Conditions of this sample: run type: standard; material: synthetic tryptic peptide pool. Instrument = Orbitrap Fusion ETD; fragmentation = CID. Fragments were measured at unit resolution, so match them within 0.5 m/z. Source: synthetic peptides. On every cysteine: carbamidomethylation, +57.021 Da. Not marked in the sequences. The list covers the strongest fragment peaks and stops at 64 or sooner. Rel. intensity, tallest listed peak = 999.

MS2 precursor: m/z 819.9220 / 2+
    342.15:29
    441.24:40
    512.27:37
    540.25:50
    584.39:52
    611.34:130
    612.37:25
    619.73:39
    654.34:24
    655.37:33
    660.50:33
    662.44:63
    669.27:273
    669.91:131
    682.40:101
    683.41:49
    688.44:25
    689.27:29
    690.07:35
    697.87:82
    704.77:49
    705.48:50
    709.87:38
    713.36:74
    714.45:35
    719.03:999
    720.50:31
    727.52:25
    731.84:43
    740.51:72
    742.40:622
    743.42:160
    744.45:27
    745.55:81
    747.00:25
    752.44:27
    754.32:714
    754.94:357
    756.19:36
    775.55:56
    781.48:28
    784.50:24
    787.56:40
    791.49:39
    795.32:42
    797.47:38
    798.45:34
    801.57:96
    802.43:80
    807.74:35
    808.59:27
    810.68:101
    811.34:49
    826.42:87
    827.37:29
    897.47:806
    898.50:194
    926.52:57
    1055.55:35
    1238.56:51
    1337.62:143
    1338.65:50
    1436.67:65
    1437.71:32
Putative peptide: HADFLELAPDEVVAL - near certain, 99%
Molecular formula: C75H115N17O24
Calculated monoisotopic mass: 1637.8301 Da
Precursor mass error: -0.4 ppm
Backbone bonds with an ion: 8 of 14
Measured neutral mass: 1637.829 Da
Residues the ladder does not order: H1-L5, P9-E11
Fragment ions:
- y5-H2O, 512.27
- b5, 584.39
- b12++, 669.27
- b6, 713.36
- b6 13C, 714.45
- b13++, 719.03
- y7, 742.40
- y7 13C, 743.42
- b14-H2O++, 745.55
- b14++, 754.32
- precursor-H2O++, 810.68
- b7, 826.42
- b7 13C, 827.37
- b8, 897.47
- b8 13C, 898.50
- y9, 926.52
- y10, 1055.55
- b11, 1238.56
- b12, 1337.62
- b12 13C, 1338.65
- b13, 1436.67
- b13 13C, 1437.71